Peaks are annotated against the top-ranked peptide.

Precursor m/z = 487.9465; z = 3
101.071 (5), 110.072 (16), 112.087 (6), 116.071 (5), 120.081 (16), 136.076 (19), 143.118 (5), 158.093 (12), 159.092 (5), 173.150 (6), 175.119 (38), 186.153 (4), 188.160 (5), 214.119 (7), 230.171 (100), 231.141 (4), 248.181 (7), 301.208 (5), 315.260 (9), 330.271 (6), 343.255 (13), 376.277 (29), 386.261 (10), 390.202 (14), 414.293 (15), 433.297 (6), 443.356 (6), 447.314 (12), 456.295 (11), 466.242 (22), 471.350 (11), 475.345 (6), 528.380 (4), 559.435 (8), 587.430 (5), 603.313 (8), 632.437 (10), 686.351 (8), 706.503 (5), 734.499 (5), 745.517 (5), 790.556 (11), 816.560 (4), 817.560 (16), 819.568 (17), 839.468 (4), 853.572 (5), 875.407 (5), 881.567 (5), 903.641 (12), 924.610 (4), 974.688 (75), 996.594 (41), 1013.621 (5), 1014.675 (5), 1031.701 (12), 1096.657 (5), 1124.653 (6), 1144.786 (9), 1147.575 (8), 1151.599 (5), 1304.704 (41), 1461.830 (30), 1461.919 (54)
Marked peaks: 175.119 -> y(1) | 466.242 -> y(3) | 875.407 -> y(6) | 587.430 -> b(1) | 734.499 -> b(2) | 881.567 -> b(3) | 996.594 -> b(4) | 1124.653 -> b(5) | 158.093 -> y(1)-NH3 | 559.435 -> a(1) | 706.503 -> a(2) | 853.572 -> a(3) | 1096.657 -> a(5) | 1461.830 -> prec | 101.071 -> imm Q | 112.087 -> imm R-NH3 | 120.081 -> imm F | 136.076 -> imm Y | 230.171 -> whole tag
Proposed peptide: [TMT6plex]-K[TMT6plex]FFDQYR
Confidence in the match: almost certain
Modifications: a TMT 6/10/11-plex tag on the N-terminus and a TMT 6/10/11-plex tag on K1; Chemical formula: C64[13C]8H106N14[15N]2O16; Precursor error: -0.3 ppm; Backbone bonds with an ion: 6 of 6; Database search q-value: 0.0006; Source protein: Desmoplakin (DSP, P15924); Protein positions: 2542-2548; Protein's organism: Homo sapiens; Neutral mass: 1460.818 Da

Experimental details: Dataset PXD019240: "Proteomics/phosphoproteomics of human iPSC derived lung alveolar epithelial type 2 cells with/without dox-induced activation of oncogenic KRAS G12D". Source species: Homo sapiens. Recorded for this sample: strain: iPSC line with NKX2-1 GFP and SFTPC tdTomato reporters; material: iPSC-derived alveolar epithelial type 2 cells; genotype: doxycycline-inducible KRAS G12D in AAVS1; extract: whole proteome; tmt mix: doxycycline vs vehicle. Digestion: trypsin. Acquisition instrument: Q Exactive HF-X. Multiply charged fragments may be listed at their singly charged m/z, since the data were charge-deconvoluted.